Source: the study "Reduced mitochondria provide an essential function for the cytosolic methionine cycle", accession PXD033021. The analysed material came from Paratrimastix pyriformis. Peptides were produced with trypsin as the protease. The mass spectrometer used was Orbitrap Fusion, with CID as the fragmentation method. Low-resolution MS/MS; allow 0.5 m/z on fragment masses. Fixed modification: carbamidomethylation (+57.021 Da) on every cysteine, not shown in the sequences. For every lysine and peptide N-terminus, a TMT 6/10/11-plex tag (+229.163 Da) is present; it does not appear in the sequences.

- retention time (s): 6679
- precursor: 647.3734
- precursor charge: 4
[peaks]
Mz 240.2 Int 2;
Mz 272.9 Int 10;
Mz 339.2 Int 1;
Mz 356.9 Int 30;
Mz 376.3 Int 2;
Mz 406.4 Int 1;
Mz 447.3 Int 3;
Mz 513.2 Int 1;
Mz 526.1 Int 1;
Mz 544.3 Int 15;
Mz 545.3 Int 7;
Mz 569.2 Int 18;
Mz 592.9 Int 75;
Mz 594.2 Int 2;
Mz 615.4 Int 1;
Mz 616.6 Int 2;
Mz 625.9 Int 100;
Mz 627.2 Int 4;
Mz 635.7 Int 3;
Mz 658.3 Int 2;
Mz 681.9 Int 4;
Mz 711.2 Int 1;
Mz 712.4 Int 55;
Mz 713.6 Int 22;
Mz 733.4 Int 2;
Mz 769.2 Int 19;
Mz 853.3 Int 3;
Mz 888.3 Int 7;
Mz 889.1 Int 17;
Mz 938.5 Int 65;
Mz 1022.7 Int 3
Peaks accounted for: 272.9 is y(3)++; 356.9 is y(5)++; 376.3 is y(1); 447.3 is y(2); 544.3 is y(3); 545.3 is y(3) isotope; 615.4 is y(4); 635.7 is b(9)++; 712.4 is y(5); 713.6 is y(5) isotope; 769.2 is b(12)++; 853.3 is b(14)++; 888.3 is b(15)++; 938.5 is b(16)++
Plausible peptides: {"EFIELHEAAPVAPAAVPAPAK": "high"}
PTMs: only the fixed ones; Chemical formula: C115[13C]8H194N26[15N]2O32; Monoisotopic mass: 2585.4623 Da; Precursor error: +0.8 ppm; Bond coverage: 9 of 20; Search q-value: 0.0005; Protein match: Proteasome subunit beta type-7 (PAPYR_456, A0ABQ8V282); Position in protein: 284-304; Residues the ladder does not order: E1-A9, P10-A12, P13-A14